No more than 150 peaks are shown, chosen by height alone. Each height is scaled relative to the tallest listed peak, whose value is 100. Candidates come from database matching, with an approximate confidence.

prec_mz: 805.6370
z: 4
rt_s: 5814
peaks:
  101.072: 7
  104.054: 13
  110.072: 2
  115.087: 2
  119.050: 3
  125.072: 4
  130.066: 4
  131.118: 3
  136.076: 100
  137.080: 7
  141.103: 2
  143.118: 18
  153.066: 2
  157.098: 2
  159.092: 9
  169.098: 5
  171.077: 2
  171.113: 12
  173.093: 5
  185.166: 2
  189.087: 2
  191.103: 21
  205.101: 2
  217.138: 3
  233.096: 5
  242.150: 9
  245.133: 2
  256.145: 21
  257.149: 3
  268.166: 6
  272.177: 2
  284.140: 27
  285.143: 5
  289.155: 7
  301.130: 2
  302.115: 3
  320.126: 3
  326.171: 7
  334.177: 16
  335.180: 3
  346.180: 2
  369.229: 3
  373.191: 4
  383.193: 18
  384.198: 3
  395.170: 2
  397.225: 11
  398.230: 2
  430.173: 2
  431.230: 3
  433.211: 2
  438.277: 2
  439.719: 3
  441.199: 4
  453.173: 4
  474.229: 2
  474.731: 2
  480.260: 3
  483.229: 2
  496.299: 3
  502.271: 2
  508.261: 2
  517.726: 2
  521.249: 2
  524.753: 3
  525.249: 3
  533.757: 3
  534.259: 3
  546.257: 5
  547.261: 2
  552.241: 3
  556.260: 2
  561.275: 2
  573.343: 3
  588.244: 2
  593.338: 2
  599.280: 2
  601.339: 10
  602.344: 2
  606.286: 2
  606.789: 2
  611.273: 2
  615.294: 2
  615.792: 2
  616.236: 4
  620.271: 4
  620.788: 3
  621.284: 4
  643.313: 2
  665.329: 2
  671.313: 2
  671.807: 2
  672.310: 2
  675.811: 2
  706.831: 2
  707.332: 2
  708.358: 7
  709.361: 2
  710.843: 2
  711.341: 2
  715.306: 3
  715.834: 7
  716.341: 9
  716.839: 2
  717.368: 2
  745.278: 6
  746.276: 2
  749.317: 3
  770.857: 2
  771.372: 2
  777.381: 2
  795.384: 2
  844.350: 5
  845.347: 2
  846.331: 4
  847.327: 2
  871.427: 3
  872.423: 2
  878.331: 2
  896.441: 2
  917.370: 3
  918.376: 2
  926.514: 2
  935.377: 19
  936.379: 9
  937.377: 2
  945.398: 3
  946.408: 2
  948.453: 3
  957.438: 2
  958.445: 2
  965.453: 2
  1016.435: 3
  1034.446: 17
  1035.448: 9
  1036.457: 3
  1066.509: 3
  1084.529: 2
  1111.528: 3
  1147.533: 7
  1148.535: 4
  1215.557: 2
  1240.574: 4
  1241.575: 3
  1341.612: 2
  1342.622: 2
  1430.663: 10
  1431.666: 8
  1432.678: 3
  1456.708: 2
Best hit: GIYPAVDPLDSTSTMLQPWIVGEEHYETA
Assignment confidence: 90%
PTMs: none; Monoisotopic mass: 3218.5118 Da; Cleavages seen: 12 of 28; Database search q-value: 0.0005; Protein's organism: Marchantia polymorpha
Matched peaks: Imm-Q = 101.072; Imm-M = 104.054; Imm-H = 110.072; Imm-Y = 136.076; Imm-Y M+1 = 137.080; PA-CO internal = 141.103; a(2) = 143.118; VG internal = 157.098; Imm-W = 159.092; PA internal = 169.098; ST-H2O internal = 171.077; b(2) = 171.113; y(2)-H2O = 173.093; ST internal = 189.087; y(2) = 191.103; TM-CO internal = 205.101; ML-CO internal = 217.138; TM internal = 233.096; LQ internal = 242.150; ML internal = 245.133; PW-CO internal = 256.145; PW-CO internal M+1 = 257.149; PAV internal = 268.166; PW internal = 284.140; PW internal M+1 = 285.143; HY internal = 301.130; STM internal = 320.126; DPL internal = 326.171; b(3) = 334.177; b(3) M+1 = 335.180; TML internal = 346.180; MLQ internal = 373.191; PAVD internal = 383.193; PAVD internal M+1 = 384.198; PWI internal = 397.225; PWI internal M+1 = 398.230; EHY internal = 430.173; b(4) = 431.230; STML internal = 433.211; DPLD internal = 441.199; GEEH internal = 453.173; b(5) = 502.271; y(9)++ = 517.726; a(6) = 573.343; b(6) = 601.339; b(6) M+1 = 602.344; y(5) = 620.271; y(12)-H2O++ = 706.831; y(12)-H2O++ M+1 = 707.332; y(12)++ = 715.834; y(12)++ M+1 = 716.341; y(12)++ M+2 = 716.839; y(6) = 749.317; y(13)-H2O++ = 770.857; y(8)-H2O = 917.370; y(8)-H2O M+1 = 918.376; y(8) = 935.377; y(8) M+1 = 936.379; y(8) M+2 = 937.377; y(9)-H2O = 1016.435; y(9) = 1034.446; y(9) M+1 = 1035.448; y(9) M+2 = 1036.457; y(10) = 1147.533; y(10) M+1 = 1148.535; y(12) = 1430.663; y(12) M+1 = 1431.666; y(12) M+2 = 1432.678

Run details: The sample material stems from Marchantia polymorpha. Enzyme used for proteolysis: trypsin. The peptide ions were fragmented by HCD; the mass spectrometer was Q Exactive.